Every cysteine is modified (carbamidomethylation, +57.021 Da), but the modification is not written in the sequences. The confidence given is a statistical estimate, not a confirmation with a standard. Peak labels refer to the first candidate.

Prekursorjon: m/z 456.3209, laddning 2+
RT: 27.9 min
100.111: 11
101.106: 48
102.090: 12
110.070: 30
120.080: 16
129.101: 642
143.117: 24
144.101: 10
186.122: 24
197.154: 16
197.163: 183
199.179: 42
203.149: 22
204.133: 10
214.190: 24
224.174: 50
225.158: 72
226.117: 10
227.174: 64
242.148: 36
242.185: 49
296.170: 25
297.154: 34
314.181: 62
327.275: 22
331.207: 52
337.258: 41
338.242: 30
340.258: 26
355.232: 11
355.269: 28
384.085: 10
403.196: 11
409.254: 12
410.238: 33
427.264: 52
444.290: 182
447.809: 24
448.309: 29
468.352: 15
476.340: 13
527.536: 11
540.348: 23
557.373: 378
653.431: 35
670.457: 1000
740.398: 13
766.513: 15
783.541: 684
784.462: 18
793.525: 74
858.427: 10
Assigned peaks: a1 at 101.106, y1-NH3 at 186.122, internal LL-CO at 199.179, y1 at 203.149, a2 at 214.190, b2-H2O at 224.174, b2-NH3 at 225.158, internal LL at 227.174, internal LQ at 242.148, b2 at 242.185, y2-NH3 at 314.181, a3 at 327.275, y2 at 331.207, b3-H2O at 337.258, b3-NH3 at 338.242, internal LLL at 340.258, internal LLQ at 355.232, b3 at 355.269, y3-NH3 at 427.264, y3 at 444.290, precursor-NH3++ at 447.809, b4 at 468.352, y4-NH3 at 540.348, y4 at 557.373, y5-NH3 at 653.431, y5 at 670.457, y6-NH3 at 766.513, y6 at 783.541
Possible identities:
* KLLLLQR(+28.03): 90%
Molecular formula: C43H82N12O9; Monoisotopic mass: 910.6328 Da; Intensity explained: 71%; Bond coverage: 6 of 6; Taxon: Flavobacterium johnsoniae; Measured neutral mass: 910.627 Da; Order taken from the database: none

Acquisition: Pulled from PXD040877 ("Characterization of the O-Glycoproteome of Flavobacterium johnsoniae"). The specimen is from Flavobacterium johnsoniae UW101. Experimental condition: strain: UW101; material: soluble fraction; extract: SDS-PAGE gel bands, trypsin digest. Cleavage enzyme: trypsin. Measurements were performed with Orbitrap Fusion Lumos as the instrument.